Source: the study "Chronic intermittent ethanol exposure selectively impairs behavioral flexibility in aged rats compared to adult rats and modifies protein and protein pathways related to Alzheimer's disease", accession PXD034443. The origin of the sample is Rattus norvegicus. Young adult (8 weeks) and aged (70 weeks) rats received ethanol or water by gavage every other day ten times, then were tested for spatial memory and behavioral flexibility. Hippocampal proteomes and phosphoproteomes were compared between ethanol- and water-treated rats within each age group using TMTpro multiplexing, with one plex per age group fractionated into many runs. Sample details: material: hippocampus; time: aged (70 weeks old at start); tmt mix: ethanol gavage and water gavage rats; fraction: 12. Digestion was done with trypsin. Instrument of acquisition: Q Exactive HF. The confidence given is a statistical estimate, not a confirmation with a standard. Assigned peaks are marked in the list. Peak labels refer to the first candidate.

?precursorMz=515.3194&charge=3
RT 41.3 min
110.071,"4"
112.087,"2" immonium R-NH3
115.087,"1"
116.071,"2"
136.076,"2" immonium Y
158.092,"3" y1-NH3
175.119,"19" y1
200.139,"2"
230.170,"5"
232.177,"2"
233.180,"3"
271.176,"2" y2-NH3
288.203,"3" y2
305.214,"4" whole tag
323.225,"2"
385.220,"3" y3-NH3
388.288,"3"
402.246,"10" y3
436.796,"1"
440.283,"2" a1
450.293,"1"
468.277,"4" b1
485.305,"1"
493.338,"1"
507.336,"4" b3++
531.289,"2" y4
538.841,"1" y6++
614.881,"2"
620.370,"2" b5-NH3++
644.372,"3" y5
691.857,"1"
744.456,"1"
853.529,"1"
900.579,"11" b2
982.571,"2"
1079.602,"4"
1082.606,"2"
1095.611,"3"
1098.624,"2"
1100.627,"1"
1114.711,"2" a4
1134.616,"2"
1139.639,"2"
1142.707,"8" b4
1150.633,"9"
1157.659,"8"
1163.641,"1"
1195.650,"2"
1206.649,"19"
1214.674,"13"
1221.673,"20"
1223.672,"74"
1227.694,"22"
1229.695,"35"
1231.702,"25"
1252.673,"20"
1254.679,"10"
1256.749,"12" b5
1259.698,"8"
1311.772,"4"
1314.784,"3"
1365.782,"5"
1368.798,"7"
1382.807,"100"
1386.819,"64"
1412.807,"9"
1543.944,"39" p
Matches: {"(+304.21)-YK(+304.21)IENIR": "90%"}
Mods: a TMTpro tag on the N-terminus and a TMTpro tag on K2; Chemical formula: C58[13C]14H120N14[15N]4O18; Calculated mass: 1542.9379 Da; Error: -1.0 ppm; Matched intensity: 21%; Protein match: Ubiquitin carboxyl-terminal hydrolase (Uchl5, A0ABK0LGX9); Taxon: Rattus norvegicus; Precursor neutral mass: 1542.936 Da